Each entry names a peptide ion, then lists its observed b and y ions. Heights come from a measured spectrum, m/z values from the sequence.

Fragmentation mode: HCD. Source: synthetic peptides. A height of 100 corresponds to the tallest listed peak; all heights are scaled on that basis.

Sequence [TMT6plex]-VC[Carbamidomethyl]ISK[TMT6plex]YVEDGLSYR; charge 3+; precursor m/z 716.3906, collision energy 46
175.119 45 y1
329.239 32 b1
338.182 8 y2
425.214 4 y3
489.269 38 b2
523.825 19 b5²⁺
538.298 3 y4
595.320 100 y5
602.353 17 b3
605.357 15 b6²⁺
654.891 6 b7²⁺
689.385 12 b4
710.347 14 y6
719.412 3 b8²⁺
776.926 13 b9²⁺
805.437 9 b10²⁺
839.389 6 y7
938.458 9 y8
1101.521 11 y9

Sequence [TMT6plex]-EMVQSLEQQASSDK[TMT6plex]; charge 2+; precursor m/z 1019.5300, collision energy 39
359.213 82 b1
376.276 100 y1
490.253 84 b2
491.303 8 y2
578.335 17 y3
589.322 48 b3
665.367 26 y4
717.380 43 b4
736.404 22 y5
804.412 32 b5
864.462 9 y6
917.496 11 b6
992.521 7 y7
1046.539 15 b7
1121.564 7 y8
1174.598 7 b8
1234.648 2 y9
1302.656 3 b9
1321.680 4 y10
1662.784 1 b13

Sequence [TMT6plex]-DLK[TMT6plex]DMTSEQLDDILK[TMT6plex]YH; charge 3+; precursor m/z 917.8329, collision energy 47
156.077 100 y1
319.140 21 y2
338.703 1 y3²⁺
345.197 89 b1
408.273 6 b3²⁺
458.281 20 b2
465.787 92 b4²⁺
531.307 14 b5²⁺
581.831 11 b6²⁺
625.347 8 b7²⁺
676.398 17 y3
689.868 12 b8²⁺
753.897 10 b9²⁺
789.482 7 y4
810.439 2 b10²⁺
815.539 7 b3
867.953 3 b11²⁺
902.566 2 y5
925.466 4 b12²⁺
930.566 20 b4
1017.593 2 y6
1061.607 2 b5
1162.654 3 b6

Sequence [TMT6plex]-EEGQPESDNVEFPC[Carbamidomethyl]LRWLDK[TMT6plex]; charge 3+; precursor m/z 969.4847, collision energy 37
359.213 31 b1
376.276 81 y1
473.787 3 y5²⁺
488.255 29 b2
491.303 13 y2
530.329 5 y6²⁺
545.277 25 b3
604.387 9 y3
658.871 16 y8²⁺
673.335 100 b4
732.405 44 y9²⁺
790.466 18 y4
796.926 5 y10²⁺
846.461 7 y11²⁺
899.431 18 b6
903.482 38 y12²⁺
946.567 2 y5
960.996 3 y13²⁺
986.463 4 b7
1004.512 12 y14²⁺
1058.994 3 b16²⁺
1069.033 2 y15²⁺
1101.490 21 b8
1117.559 32 y16²⁺
1210.099 8 y18²⁺
1215.533 11 b9
1266.089 13 b19²⁺
1314.601 3 b10
1316.735 11 y8
1443.644 8 b11
1463.803 4 y9
1592.846 2 y10

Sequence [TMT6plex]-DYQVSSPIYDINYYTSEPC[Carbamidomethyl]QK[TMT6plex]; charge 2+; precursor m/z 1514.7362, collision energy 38
345.197 25 b1
376.276 23 y1
504.334 11 y2
508.260 21 b2
636.319 64 b3
664.365 5 y3
735.387 35 b4
761.418 100 y4
822.419 28 b5
890.460 9 y5
909.452 26 b6
977.492 16 y6
1006.504 3 b7
1078.540 16 y7
1119.588 7 b8
1241.603 10 y8
1397.679 9 b10
1404.667 3 y9
1518.710 3 y10
1631.794 2 y11

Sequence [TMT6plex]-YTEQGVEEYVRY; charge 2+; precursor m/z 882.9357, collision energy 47
182.081 4 y1
338.182 13 y2
393.234 69 b1
437.251 39 y3
494.281 44 b2
600.314 18 y4
623.324 68 b3
729.357 13 y5
751.382 42 b4
808.404 100 b5
907.472 26 b6
1014.489 5 y8
1036.515 19 b7
1165.557 8 b8
1328.621 2 b9
1372.638 6 y11

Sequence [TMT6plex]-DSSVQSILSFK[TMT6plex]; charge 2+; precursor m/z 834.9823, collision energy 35
345.197 67 b1
376.276 78 y1
432.229 33 b2
519.261 67 b3
523.344 44 y2
610.376 100 y3
618.330 56 b4
723.460 78 y4
746.388 56 b5
833.420 67 b6
836.544 22 y5
923.576 44 y6
946.504 44 b7
1051.635 22 y7
1059.588 33 b8
1146.620 11 b9
1324.767 11 y10

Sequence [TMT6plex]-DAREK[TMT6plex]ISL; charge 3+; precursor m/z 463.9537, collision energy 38
132.102 7 y1
219.134 14 y2
286.671 7 b3²⁺
345.197 73 b1
351.193 3 b4²⁺
416.234 7 b2
487.813 1 y6²⁺
523.332 100 y7²⁺
529.822 2 b5²⁺
572.335 3 b3
689.476 3 y4
701.378 4 b4
818.518 3 y5

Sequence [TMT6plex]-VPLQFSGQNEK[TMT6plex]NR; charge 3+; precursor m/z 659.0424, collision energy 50
175.119 31 y1
289.162 7 y2
323.714 2 y3²⁺
329.239 100 b1
388.235 2 y4²⁺
426.291 13 b2
539.375 27 b3
581.312 1 y8²⁺
646.420 6 y3
654.847 1 y9²⁺
667.434 12 b4
775.462 3 y4
814.502 1 b5
889.505 2 y5
1074.585 5 y7
1161.617 7 y8
1308.686 5 y9
1436.744 2 y10
1549.828 1 y11

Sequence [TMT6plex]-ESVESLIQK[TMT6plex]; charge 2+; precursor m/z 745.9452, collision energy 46
359.213 86 b1
376.276 45 y1
446.245 100 b2
504.334 35 y2
545.313 47 b3
617.418 16 y3
674.356 90 b4
730.502 4 y4
761.388 81 b5
817.534 7 y5
874.472 19 b6
946.577 2 y6
987.556 4 b7
1132.677 1 y8

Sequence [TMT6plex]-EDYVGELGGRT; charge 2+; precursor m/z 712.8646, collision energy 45
120.066 3 y1
276.167 3 y2
333.188 3 y3
359.213 22 b1
390.210 6 y4
474.240 100 b2
503.294 18 y5
632.336 2 y6
637.303 54 b3
653.335 2 b10²⁺
689.358 8 y7
736.371 22 b4
788.426 4 y8
793.393 36 b5
922.436 31 b6
951.489 21 y9
1035.520 2 b7
1066.516 5 y10
1092.541 2 b8